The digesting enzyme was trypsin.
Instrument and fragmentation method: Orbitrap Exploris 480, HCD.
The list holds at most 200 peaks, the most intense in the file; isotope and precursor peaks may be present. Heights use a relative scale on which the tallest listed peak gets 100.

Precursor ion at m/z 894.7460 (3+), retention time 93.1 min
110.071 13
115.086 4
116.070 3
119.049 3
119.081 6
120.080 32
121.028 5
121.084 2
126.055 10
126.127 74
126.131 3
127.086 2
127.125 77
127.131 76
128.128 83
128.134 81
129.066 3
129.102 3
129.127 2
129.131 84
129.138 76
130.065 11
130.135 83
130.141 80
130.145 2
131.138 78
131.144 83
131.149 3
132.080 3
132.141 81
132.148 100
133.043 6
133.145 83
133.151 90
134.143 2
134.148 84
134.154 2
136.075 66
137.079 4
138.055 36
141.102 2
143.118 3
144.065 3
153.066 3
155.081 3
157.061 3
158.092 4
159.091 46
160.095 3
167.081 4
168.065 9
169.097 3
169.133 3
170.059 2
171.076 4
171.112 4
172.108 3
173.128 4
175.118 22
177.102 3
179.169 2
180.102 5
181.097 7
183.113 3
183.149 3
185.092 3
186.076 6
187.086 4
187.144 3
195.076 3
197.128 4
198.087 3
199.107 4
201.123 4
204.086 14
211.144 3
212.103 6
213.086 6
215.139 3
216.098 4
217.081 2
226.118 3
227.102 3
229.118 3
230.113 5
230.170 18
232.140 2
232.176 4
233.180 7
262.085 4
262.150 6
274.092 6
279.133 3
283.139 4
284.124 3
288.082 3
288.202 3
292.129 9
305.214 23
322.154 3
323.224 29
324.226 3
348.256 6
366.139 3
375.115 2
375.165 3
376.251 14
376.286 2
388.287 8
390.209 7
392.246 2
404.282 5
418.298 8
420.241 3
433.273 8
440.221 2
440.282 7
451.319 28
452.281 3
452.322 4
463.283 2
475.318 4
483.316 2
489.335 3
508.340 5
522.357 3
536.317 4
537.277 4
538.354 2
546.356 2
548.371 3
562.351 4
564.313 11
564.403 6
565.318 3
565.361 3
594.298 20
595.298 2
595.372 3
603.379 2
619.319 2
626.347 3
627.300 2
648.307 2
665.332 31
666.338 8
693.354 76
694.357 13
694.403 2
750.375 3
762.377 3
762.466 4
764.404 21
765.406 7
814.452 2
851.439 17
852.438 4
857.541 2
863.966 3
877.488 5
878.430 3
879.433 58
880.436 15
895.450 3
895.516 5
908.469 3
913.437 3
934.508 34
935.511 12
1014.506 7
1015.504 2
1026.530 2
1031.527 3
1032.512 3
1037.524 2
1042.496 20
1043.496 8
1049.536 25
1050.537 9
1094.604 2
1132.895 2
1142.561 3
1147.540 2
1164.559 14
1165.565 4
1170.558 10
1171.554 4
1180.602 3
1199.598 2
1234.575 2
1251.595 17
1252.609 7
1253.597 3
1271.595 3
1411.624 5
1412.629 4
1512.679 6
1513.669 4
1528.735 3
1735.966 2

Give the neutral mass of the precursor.
The calculation (m/z − 1.00728) × 3 returns 2681.216 Da.

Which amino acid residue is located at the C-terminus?
It is arginine (R).

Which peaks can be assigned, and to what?
175.118 [y1], 262.150 [y2], 390.209 [y3], 537.277 [y4], 594.298 [y5], 665.332 [y6], 764.404 [y7], 877.488 [y8], 934.508 [y9], 1049.536 [y10], 1164.559 [y11], 1251.595 [y12], 1411.624 [y13], 1512.679 [y14], 376.251 [b1], 433.273 [b2], 564.313 [b3], 693.354 [b4], 879.433 [b5], 1042.496 [b6], 1170.558 [b7], 1271.595 [b8], 158.092 [y1-NH3], 648.307 [y6-NH3], 1031.527 [y10-H2O], 1032.512 [y10-NH3], 1147.540 [y11-NH3], 1234.575 [y12-NH3], 1253.597 [b8-H2O], 348.256 [a1], 536.317 [a3], 851.439 [a5], 1014.506 [a6], 1142.561 [a7], 129.066 [internal AG], 143.118 [internal GL-CO], 171.112 [internal GL], 198.087 [internal QS-H2O], 212.103 [internal QT-H2O], 216.098 [internal QS], 230.113 [internal QT], 262.085 [internal TC[Carbamidomethyl]], 288.082 [internal N[Deamidated]N[Deamidated]G], 292.129 [internal YQ], 375.115 [internal SN[Deamidated]N[Deamidated]G], 120.080 [imm. F], 133.043 [imm. C(cam)], 136.075 [imm. Y], 159.091 [imm. W], 305.214 [tag ion], 126.127 [reporter ion], 126.131 [reporter ion], 127.125 [reporter ion], 127.131 [reporter ion], 128.128 [reporter ion], 128.134 [reporter ion], 129.127 [reporter ion], 129.131 [reporter ion], 129.138 [reporter ion], 130.135 [reporter ion], 130.141 [reporter ion], 130.145 [reporter ion], 131.138 [reporter ion], 131.144 [reporter ion], 131.149 [reporter ion], 132.141 [reporter ion], 132.148 [reporter ion], 133.145 [reporter ion], 133.151 [reporter ion], 134.143 [reporter ion], 134.148 [reporter ion], 134.154 [reporter ion], 121.084 [imm. F 13C], 137.079 [imm. Y 13C], 160.095 [imm. W 13C], 565.318 [b3 13C], 595.298 [y5 13C], 666.338 [y6 13C], 694.357 [b4 13C], 765.406 [y7 13C], 852.438 [a5 13C], 880.436 [b5 13C], 935.511 [y9 13C], 1015.504 [a6 13C], 1043.496 [b6 13C], 1050.537 [y10 13C], 1165.565 [y11 13C], 1171.554 [b7 13C], 1252.609 [y12 13C], 1412.629 [y13 13C]

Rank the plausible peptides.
{"[TMTpro]-AGMEWYQTC[Carbamidomethyl]SN[Deamidated]N[Deamidated]GLVAGFQSR": "99%"}

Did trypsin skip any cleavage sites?
No, none.

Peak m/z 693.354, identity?
The ion at m/z 693.354 is b4, corresponding to the first 4 residues (AGME), charge 1+.